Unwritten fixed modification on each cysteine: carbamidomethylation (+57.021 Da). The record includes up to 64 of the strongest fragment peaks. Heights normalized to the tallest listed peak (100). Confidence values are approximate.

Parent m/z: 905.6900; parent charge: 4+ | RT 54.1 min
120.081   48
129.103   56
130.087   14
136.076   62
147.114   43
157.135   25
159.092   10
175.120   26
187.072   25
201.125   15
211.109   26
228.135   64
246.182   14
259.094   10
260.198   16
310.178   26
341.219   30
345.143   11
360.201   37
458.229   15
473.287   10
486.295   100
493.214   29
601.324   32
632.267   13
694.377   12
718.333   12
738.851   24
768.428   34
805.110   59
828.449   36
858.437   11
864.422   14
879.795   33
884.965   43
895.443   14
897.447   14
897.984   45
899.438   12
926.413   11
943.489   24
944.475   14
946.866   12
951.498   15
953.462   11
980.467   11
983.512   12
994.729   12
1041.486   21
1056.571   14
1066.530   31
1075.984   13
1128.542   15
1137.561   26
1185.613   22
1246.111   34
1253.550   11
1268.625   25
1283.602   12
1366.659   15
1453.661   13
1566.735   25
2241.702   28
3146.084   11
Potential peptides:
1. ADIGTPSNFQHIGHVGWDPNTGFDLN[Deamidated]NLDPELK 80%
2. ADIGTPSN[Deamidated]FQHIGHVGWDPNTGFDLNNLDPELK 5%
Species: Homo sapiens
Annotated peaks for the first candidate: 120.081 is Imm-F, 129.103 is y1-H2O, 130.087 is y1-NH3, 147.114 is y1, 159.092 is Imm-W, 187.072 is b2, 260.198 is y2, 458.229 is b5, 486.295 is y4, 601.324 is y5, 632.267 is int PNTGFD, 828.449 is y7, 943.489 is y8, 1056.571 is y9, 1453.661 is b27²⁺

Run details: Taxon: Homo sapiens. Proteins were digested with trypsin. Precursors were fragmented using HCD.